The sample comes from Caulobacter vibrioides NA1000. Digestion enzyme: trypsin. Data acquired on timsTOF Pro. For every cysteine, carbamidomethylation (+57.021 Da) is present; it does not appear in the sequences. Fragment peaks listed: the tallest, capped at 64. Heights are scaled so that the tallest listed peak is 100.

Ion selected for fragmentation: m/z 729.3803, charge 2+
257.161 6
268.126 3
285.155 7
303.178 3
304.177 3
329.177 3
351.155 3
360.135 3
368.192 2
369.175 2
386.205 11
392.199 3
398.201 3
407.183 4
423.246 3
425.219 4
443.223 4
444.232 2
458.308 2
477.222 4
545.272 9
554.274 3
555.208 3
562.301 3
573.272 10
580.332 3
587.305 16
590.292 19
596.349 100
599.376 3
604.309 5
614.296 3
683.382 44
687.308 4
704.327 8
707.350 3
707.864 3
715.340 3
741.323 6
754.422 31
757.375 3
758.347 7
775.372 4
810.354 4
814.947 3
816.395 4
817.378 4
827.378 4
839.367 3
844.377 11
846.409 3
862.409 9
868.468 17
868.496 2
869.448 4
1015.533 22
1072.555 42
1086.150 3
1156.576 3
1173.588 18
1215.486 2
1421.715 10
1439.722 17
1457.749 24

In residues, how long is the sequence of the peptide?
It contains 15 residues.

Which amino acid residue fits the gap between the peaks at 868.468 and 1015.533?
The separation is 147.065, consistent with phenylalanine (F) at residue mass 147.068.

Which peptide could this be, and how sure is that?
GNLTGFNASPPVAGR (confidence 0.99)

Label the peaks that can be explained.
y3 (303.178); y6 (596.349); y7 (683.382); y8 (754.422); y9 (868.468); y10 (1015.533); y11 (1072.555); y12 (1173.588); y12++ (587.305); b3 (285.155); b4 (386.205); b5 (443.223); b6 (590.292); b7 (704.327); b8 (775.372); b9 (862.409); y12-NH3 (1156.576); b3-NH3 (268.126); b4-H2O (368.192); b4-NH3 (369.175); b5-H2O (425.219); b6-NH3 (573.272); b7-NH3 (687.308); b8-NH3 (758.347); a3 (257.161); a6 (562.301); precursor (1457.749)

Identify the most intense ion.
mz=596.349; ion=y6; description=the last 6 residues (PPVAGR), charge 1+

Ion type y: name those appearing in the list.
y3, y6, y7, y8, y9, y10, y11 and y12.

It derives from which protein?
TonB-dependent receptor (CCNA_02910, A0A0H3CBS1), residues 569 to 583.